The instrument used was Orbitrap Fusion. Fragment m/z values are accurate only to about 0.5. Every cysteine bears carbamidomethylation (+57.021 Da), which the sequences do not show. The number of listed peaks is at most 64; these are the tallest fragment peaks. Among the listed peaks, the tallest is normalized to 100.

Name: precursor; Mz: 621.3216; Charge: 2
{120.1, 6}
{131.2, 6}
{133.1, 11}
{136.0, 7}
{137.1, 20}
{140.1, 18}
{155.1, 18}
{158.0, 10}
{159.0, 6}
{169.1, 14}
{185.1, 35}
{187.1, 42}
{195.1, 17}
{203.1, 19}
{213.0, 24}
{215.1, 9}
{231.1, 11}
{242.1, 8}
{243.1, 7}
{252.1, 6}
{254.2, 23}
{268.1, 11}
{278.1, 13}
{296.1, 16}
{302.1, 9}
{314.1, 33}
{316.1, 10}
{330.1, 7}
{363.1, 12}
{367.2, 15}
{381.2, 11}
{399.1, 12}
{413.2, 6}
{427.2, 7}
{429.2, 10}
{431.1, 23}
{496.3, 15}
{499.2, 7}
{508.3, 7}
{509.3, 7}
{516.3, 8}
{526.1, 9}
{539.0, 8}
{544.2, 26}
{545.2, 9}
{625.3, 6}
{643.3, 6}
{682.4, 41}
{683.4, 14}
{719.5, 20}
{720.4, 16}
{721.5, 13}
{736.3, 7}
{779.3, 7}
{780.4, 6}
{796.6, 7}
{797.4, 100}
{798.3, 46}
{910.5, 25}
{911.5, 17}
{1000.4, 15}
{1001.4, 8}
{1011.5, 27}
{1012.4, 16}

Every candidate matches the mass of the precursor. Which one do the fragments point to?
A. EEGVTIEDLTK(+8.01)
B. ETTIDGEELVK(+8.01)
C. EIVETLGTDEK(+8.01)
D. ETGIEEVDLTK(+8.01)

Candidate B. Matched b and y ions by option: 3 for A, 11 for B, 3 for C and 3 for D.

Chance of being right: 0.99
Marked peaks: 155.1: y(1)+ +K(+8.01); 254.2: y(2)+ +V; 367.2: y(3)+ +L; 496.3: y(4)+ +E; 625.3: y(5)+ +E; 682.4: y(6)+ +G; 797.4: y(7)+ +D; 399.1: y(7)++; 910.5: y(8)+ +I; 1011.5: y(9)+ +T; 231.1: b(2)+ +ET; 137.1: y(1)-H2O+; 779.3: y(7)-H2O+; 213.0: b(2)-H2O+; 314.1: b(3)-H2O+; 427.2: b(4)-H2O+; 203.1: a(2)+; 683.4: y(6)+ 13C; 798.3: y(7)+ 13C; 911.5: y(8)+ 13C; 1012.4: y(9)+ 13C